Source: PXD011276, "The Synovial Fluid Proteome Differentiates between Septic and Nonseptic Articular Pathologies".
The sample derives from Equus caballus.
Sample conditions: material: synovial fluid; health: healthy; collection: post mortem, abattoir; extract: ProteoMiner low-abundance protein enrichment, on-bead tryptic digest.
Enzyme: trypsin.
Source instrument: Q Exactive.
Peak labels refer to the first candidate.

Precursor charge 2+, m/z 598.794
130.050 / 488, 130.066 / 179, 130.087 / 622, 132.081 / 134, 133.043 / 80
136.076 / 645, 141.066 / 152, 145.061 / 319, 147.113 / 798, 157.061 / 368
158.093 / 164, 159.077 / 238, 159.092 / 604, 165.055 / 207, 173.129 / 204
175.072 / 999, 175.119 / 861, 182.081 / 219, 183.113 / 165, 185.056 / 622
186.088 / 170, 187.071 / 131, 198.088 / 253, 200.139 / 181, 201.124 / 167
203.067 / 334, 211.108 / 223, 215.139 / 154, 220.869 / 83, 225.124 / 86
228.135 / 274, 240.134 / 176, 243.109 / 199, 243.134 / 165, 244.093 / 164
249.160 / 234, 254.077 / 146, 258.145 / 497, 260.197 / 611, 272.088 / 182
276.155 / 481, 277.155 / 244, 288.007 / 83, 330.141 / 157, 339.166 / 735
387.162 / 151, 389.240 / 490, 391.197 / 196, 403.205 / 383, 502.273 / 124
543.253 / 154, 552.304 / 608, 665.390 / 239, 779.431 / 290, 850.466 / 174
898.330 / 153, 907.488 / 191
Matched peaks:
- 175.072: a2
- 147.113: y1
- 136.076: Imm-Y
- 130.087: y1-NH3
- 185.056: b2-H2O
- 552.304: y4
- 258.145: y2-H2O
- 389.240: y3
- 276.155: y2
- 203.067: b2
- 145.061: int SG
- 779.431: y6
- 228.135: int NI
- 277.155: int IY
- 665.390: y5
- 249.160: int IY-CO
- 243.109: int GAN
- 391.197: int NIY
- 907.488: y8
- 272.088: b3-H2O
- 200.139: int NI-CO
- 850.466: y7
- 186.088: int AN
- 243.134: int LE
- 158.093: int AN-CO
- 330.141: int SGAN
- 215.139: int LE-CO
- 225.124: int LE-H2O
Sequences that fit:
1. DSSGANIYLEK | 99%
Modified residues: none; Calculated mass: 1195.5721 Da; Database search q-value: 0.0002; Protein match: Meteorin-like protein (METRNL, A0A3Q2HN85); Residues: 110-120; Neutral mass: 1195.573 Da; Order taken from the database: D1-S2